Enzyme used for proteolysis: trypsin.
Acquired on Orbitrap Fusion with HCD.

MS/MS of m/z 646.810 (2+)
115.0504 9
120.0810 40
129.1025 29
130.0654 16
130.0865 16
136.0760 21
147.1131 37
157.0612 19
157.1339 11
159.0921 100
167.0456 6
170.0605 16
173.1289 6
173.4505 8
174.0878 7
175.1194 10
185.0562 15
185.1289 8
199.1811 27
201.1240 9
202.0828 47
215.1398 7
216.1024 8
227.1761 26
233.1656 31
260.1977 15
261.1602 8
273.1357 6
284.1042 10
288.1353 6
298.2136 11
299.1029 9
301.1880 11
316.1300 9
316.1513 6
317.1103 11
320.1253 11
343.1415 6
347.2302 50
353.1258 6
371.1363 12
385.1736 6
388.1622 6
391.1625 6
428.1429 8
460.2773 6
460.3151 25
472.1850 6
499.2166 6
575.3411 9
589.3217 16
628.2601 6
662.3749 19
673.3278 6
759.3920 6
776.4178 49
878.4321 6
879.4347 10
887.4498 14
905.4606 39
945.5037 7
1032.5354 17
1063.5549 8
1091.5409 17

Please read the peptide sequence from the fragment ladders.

The precursor, m/z 646.810 with charge state 2+, has neutral mass 1291.605 Da.

y fragments, read from the C-terminus, starting with one water and one proton (19.018):
y1 147.1131: +128.0953 = K
y2 260.1977: +113.0846 = L/I
y3 347.2302: +87.0325 = S
y4 460.3151: +113.0849 = L/I
y5 575.3411: +115.0260 = D
y6 662.3749: +87.0338 = S
y7 776.4178: +114.0429 = N
y8 905.4606: +129.0428 = E
y9 1091.5409: +186.0803 = W
Spacing between the final y ion and MH+: 201.07 = a gap that fits N + S (order open)

Reading from the N-terminal end, the b series starts at a proton (1.007):
b2 202.0828: +201.0755 = a gap that fits N + S (order open)
b3 388.1622: +186.0794 = W

That gives {201.0755}WENSDLSLK; these steps do not settle the rest. L is written for L/I.

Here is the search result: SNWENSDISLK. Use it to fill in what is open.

201.0755: SN, 201.075 by calculation
Whole peptide: calculated 1291.604 Da, measured 1291.605.

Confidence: 0.99
Fragment annotation: y1-18 = 129.10 | y1-17 = 130.09 | y1 = 147.11 | imm. W = 159.09 | internal IS-28 = 173.13 | a2 = 174.09 | b2-17 = 185.06 | internal IS = 201.12 | b2 = 202.08 | y2 = 260.20 | internal WE-28 = 288.14 | internal WE = 316.13 | internal SDI = 316.15 | internal NSD = 317.11 | y3 = 347.23 | b3-17 = 371.14 | b3 = 388.16 | y4 = 460.32 | y5 = 575.34 | y6 = 662.37 | y7-17 = 759.39 | y7 = 776.42 | y8-18 = 887.45 | y8 = 905.46 | y9 = 1091.54